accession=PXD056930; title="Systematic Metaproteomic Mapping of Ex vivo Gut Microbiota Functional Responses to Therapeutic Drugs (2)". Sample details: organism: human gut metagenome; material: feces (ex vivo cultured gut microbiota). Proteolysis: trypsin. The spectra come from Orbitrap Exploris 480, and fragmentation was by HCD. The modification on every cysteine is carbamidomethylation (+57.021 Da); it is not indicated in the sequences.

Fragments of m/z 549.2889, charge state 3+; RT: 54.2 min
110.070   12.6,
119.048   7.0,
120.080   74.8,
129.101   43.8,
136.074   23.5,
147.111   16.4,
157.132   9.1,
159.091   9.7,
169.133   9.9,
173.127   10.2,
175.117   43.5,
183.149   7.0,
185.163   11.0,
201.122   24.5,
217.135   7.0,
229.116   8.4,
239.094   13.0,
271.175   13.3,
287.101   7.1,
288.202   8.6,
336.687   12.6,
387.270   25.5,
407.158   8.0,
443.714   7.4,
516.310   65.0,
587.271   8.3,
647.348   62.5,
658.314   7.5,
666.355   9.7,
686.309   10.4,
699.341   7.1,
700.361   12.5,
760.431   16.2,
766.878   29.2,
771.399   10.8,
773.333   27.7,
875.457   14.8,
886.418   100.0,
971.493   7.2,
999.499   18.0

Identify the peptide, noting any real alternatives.
ISDRDIADLMEVLR
Probability correct: 0.99

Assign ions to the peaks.
y1: 175.117
y2: 288.202
y3: 387.270
y4: 516.310
y5: 647.348
y6: 760.431
y7: 875.457
y13++: 766.878
b2: 201.122
b5: 587.271
b6: 700.361
b7: 771.399
b8: 886.418
b8++: 443.714
b9: 999.499
y2-NH3: 271.175
a2: 173.127
int(DI): 229.116

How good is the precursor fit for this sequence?
We calculate m/z 549.2908, so the error is -3.4 ppm.

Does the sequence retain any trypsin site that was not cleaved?
Missed cleavage count: 1; located after R4.